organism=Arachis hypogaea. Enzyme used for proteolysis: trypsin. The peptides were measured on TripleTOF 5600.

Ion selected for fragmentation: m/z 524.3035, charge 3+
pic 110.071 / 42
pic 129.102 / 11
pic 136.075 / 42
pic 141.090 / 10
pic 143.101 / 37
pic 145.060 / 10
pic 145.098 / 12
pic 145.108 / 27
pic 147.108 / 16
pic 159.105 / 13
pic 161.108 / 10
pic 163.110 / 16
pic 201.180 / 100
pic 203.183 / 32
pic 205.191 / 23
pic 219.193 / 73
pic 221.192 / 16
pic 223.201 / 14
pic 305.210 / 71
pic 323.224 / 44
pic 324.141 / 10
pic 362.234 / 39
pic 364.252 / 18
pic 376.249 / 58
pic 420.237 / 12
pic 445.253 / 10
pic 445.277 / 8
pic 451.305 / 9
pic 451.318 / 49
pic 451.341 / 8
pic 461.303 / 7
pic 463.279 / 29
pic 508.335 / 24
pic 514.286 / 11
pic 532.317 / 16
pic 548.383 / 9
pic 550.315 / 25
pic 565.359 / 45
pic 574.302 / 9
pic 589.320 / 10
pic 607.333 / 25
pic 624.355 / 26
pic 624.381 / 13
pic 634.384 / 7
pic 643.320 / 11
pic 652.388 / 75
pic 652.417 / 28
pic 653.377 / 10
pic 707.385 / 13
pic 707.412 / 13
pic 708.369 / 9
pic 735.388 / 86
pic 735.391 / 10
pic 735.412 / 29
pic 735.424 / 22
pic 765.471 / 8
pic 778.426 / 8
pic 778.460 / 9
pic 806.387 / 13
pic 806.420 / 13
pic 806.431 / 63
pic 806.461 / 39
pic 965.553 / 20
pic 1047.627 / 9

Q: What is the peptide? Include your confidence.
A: [iTRAQ8plex]-ASSGQAISGGK[iTRAQ8plex]
Est. probability: 99%

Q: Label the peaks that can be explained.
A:
- whole tag, 305.210
- b1, 376.249
- b2-H2O, 445.277
- y1, 451.318
- b2, 463.279
- y2, 508.335
- b3, 550.315
- y3, 565.359
- b4-H2O, 589.320
- b4, 607.333
- y4-H2O, 634.384
- y4, 652.388
- b5, 735.391
- y5, 765.471
- b6, 806.431

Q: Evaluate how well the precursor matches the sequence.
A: Taking 524.3051 as the calculated m/z, the error equals -3.1 ppm.

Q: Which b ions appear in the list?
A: b1, b2, b3, b4, b5 and b6.

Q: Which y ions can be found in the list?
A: y1, y2, y3, y4 and y5.

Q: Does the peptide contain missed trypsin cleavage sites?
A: Missed sites: 0.